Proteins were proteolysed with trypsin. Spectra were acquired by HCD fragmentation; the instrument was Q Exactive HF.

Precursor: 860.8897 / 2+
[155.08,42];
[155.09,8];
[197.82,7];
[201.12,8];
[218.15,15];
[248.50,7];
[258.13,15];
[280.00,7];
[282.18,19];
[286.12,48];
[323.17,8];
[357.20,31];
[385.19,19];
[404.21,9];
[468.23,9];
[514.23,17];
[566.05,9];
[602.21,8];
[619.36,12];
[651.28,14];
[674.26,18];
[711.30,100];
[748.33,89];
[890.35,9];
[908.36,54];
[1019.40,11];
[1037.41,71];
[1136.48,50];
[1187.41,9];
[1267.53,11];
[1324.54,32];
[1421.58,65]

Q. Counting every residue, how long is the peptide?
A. Residue count: 16.

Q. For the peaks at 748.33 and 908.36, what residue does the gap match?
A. The separation is 160.03, consistent with cysteine (C) with carbamidomethylation at residue mass 160.03.

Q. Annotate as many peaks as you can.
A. {"y2 +AK": 218.15, "y4 +GE": 404.21, "y6 +SC(cam)": 651.28, "y7 +P": 748.33, "y8 +C(cam)": 908.36, "y9 +E": 1037.41, "y10 +V": 1136.48, "y11 +M": 1267.53, "y12 +G": 1324.54, "y13 +P": 1421.58, "y13^2": 711.30, "b2 +LS": 201.12, "y8-H2O": 890.35, "y9-H2O": 1019.40, "b3-H2O": 282.18, "int. PG": 155.08, "int. PGM": 286.12, "int. VPGM": 385.19, "int. PGMVE": 514.23, "int. PGMVEC(cam)": 674.26}

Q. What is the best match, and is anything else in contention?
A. LSVPGMVEC(cam)PSC(cam)GEAK
Confidence: 0.99

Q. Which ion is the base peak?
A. At m/z 711.30: y13^2, corresponding to the last 13 residues (PGMVECPSCGEAK), charge 2+.